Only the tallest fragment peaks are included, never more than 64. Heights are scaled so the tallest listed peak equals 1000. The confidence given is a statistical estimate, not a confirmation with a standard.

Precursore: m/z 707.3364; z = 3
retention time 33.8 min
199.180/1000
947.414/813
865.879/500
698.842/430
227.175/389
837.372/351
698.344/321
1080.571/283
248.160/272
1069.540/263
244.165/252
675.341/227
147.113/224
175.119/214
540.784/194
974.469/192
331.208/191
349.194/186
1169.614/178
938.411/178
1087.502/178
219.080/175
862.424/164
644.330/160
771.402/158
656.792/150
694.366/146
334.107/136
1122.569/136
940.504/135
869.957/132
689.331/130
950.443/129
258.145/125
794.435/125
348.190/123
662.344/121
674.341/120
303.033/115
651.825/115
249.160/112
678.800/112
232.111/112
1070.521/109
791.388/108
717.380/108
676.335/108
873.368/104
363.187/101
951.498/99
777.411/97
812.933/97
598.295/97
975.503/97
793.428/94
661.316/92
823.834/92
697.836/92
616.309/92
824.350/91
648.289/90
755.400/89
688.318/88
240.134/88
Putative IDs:
1. IIYGPSESWHDENTKDTK (0.90)
Chemical formula: C93H138N24O33
Theoretical neutral mass: 2118.9858 Da
Error: +0.7 ppm
Backbone bonds with an ion: 8 of 17
Observed mass: 2118.987 Da
Residues the ladder does not order: P5-W9, D11-K15
Matched peaks: a(2) = 199.180 | y(16)^2+ = 947.414 | y(15)^2+ = 865.879 | b(2) = 227.175 | y(14)^2+ = 837.372 | y(2) = 248.160 | y(1) = 147.113 | y(16)-H2O^2+ = 938.411 | y(9) = 1087.502 | y(8) = 950.443 | y(3) = 363.187
Further peaks fit a co-eluting peptide: TSGVEFVNYNKR, charge 2, m/z 707.36; its peaks: y(1) = 175.119 | y(5) = 694.366 | y(6) = 793.428 | y(7) = 940.504 | y(8) = 1069.540

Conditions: In terms of species, the sample is from Nasonia vitripennis. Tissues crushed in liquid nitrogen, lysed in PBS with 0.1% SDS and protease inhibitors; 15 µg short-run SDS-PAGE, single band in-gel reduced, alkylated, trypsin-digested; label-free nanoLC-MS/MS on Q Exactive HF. Proteolytic enzyme: trypsin. Instrument: Q Exactive HF.